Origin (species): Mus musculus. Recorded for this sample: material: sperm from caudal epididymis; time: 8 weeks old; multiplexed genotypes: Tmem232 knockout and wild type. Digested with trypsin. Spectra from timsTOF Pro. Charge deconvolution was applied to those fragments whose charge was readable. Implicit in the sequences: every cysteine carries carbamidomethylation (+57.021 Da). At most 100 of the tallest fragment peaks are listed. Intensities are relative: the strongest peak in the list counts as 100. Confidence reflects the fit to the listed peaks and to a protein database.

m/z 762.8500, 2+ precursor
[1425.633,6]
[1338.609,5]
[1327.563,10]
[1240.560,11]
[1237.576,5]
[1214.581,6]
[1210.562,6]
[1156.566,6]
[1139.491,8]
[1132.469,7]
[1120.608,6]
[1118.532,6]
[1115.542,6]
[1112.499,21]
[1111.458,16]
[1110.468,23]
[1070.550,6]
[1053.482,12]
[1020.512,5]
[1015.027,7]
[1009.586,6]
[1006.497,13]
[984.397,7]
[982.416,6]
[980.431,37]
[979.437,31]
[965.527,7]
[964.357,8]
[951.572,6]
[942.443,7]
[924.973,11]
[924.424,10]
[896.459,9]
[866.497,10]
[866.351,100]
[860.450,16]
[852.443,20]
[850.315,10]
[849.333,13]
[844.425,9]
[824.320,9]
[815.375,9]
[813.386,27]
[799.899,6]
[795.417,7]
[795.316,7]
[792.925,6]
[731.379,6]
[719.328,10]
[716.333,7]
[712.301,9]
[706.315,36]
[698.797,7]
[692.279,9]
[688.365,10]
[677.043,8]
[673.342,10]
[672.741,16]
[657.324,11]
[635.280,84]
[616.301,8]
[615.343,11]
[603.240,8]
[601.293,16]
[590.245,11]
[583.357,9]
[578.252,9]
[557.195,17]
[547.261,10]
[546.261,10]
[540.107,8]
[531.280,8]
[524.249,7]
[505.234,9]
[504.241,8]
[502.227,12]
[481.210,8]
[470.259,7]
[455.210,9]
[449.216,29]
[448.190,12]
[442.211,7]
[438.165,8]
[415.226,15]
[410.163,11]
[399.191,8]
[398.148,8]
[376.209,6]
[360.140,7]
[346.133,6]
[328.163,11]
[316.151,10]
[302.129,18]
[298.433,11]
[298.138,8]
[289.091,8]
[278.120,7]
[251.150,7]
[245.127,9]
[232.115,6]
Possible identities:
1. VTDVMLCAGEMGGGK	secure, 99%
Mods: only the fixed ones | Calculated mass: 1523.6782 Da | Matched intensity: 32% | Bonds covered: 9 of 14 | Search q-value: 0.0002 | Precursor neutral mass: 1523.685 Da | Residues the ladder does not order: T2-D3, M11-K15
Identified fragments:
m/z 298.138: b3-H2O
m/z 316.151: b3
m/z 415.226: b4
m/z 449.216: y5
m/z 481.210: y10-H2O^2
m/z 546.261: b5
m/z 578.252: y6
m/z 635.280: y7
m/z 706.315: y8
m/z 849.333: y9-NH3
m/z 866.351: y9
m/z 979.437: y10
m/z 1110.468: y11
m/z 1425.633: y14